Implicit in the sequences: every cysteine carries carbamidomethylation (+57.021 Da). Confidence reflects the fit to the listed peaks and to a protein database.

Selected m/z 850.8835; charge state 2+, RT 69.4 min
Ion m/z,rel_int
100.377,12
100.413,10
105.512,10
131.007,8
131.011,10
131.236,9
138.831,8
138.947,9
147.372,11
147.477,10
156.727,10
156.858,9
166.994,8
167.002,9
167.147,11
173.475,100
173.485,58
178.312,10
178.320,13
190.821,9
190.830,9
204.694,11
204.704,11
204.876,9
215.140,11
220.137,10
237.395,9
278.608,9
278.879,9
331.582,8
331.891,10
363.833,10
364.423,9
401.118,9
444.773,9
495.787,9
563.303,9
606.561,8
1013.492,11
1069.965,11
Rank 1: ELDNDTYTWTMGVR
Reliability: possible, 60%
Competing matches: none
Precursor neutral mass: 1699.752 Da
Peak annotations:
a2+	215.14
y5+	563.30
y8+	1013.49

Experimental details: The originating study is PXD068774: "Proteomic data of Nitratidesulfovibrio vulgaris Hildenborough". The sample under study is from Nitratidesulfovibrio vulgaris str. Hildenborough. Conditions of this sample: strain: Hildenborough DSM 644; material: whole cell pellet; treatment: no sulfamethoxazole; dose: 0 µM; medium: hydrogen, acetate, sulfate; time: day 31, late stationary phase; extract: tryptic digest of crude extract. enzyme=trypsin. Setup: Orbitrap Fusion, HCD.